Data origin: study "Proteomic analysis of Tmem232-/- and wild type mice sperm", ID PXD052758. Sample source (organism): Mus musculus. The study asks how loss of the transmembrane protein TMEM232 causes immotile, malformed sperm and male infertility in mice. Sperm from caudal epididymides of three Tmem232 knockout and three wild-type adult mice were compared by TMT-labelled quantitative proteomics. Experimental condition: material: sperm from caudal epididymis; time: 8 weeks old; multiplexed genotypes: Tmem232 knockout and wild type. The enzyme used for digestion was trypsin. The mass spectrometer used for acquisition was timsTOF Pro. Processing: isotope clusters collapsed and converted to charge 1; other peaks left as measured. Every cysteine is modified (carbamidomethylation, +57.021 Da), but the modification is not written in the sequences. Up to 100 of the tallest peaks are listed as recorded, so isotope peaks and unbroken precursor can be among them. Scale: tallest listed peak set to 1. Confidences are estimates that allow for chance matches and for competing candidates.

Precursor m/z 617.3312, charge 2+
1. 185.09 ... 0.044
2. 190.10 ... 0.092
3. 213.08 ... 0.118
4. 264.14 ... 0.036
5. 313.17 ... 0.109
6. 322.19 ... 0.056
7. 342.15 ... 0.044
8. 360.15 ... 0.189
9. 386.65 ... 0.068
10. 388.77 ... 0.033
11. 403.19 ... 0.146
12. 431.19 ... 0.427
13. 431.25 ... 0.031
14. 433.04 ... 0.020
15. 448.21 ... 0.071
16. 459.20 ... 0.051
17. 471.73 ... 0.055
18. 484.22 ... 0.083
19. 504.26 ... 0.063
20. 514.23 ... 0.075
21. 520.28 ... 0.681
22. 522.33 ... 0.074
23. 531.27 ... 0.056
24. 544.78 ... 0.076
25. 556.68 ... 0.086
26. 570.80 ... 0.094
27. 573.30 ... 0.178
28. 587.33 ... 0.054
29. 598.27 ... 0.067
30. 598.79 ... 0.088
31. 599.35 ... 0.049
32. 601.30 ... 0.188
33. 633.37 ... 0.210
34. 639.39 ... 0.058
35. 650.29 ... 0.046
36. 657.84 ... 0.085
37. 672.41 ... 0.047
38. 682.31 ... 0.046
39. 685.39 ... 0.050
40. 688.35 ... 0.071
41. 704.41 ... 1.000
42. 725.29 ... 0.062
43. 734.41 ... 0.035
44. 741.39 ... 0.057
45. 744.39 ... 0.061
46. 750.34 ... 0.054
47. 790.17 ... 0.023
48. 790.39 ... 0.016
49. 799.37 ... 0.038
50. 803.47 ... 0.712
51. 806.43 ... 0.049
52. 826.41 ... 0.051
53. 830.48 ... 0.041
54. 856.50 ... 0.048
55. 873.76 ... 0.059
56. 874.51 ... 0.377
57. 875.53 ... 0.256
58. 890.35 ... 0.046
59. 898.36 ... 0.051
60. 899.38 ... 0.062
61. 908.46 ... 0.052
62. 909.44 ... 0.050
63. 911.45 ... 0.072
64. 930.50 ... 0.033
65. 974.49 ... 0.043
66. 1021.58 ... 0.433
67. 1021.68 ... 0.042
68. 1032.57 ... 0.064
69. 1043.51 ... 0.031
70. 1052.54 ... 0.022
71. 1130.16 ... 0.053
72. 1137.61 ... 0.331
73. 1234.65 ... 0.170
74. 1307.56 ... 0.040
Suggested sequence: PDFAVAIPTFR
Confidence in the match: 99%
Mods: none; Theoretical neutral mass: 1232.6554 Da; Explained intensity: 56%; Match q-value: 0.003; Protein match: Collagen alpha-3(VI) chain (Col6a3, E9PWQ3); Protein positions: 1179-1189; Measured neutral mass: 1232.648 Da; Cleavage: one end was not made by the enzyme; Order not fixed by the main ion series: P1-D2, P8-T9, F10-R11
Peak annotations: 185.09 [a2], 213.08 [b2], 322.19 [y2], 342.15 [b3-18], 360.15 [b3], 403.19 [a4], 431.19 [b4], 520.28 [y4], 573.30 [a6], 601.30 [b6], 633.37 [y5], 704.41 [y6], 803.47 [y7], 856.50 [y8-18], 874.51 [y8], 1021.58 [y9]